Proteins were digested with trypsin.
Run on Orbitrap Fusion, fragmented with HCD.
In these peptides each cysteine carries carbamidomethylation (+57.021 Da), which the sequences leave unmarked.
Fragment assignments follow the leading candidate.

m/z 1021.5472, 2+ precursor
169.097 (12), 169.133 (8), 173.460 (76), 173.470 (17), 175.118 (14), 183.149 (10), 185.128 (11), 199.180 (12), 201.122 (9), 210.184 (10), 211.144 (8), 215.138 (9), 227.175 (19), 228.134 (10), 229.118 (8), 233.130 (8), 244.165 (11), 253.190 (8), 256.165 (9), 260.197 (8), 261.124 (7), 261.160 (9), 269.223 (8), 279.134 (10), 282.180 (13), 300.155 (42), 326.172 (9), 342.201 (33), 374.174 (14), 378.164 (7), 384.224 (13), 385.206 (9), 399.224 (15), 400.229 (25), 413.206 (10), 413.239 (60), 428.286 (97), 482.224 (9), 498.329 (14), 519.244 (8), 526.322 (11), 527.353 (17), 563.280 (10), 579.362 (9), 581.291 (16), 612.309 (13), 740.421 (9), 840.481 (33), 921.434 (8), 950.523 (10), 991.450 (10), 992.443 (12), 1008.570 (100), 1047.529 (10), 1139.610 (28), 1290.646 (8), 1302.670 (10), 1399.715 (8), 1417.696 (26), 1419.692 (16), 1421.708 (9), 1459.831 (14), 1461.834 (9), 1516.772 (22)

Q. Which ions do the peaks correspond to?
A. 260.20 (y2 +IK); 428.29 (y4 +PA); 527.35 (y5 +V); 840.48 (y8 +PTD); 1008.57 (y10 +PA); 1139.61 (y11 +M); 1302.67 (y12 +Y); 1417.70 (y13 +D); 1516.77 (y14 +V); 227.18 (b2 +LL); 342.20 (b3 +D); 413.24 (b4 +A); 526.32 (b5 +I); 740.42 (b7 +VD); 199.18 (a2); 498.33 (a5); 169.10 (internal PA); 185.13 (internal AI); 201.12 (internal LD-CO); 229.12 (internal LD); 282.18 (internal PAI); 300.16 (internal LDA); 378.16 (internal VDY); 399.22 (internal DAIV); 413.21 (internal PTDV); 482.22 (internal PAPTD); 581.29 (internal PAPTDV)

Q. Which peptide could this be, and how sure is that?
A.
- LLDAIVDYMPAPTDVPAIK - secure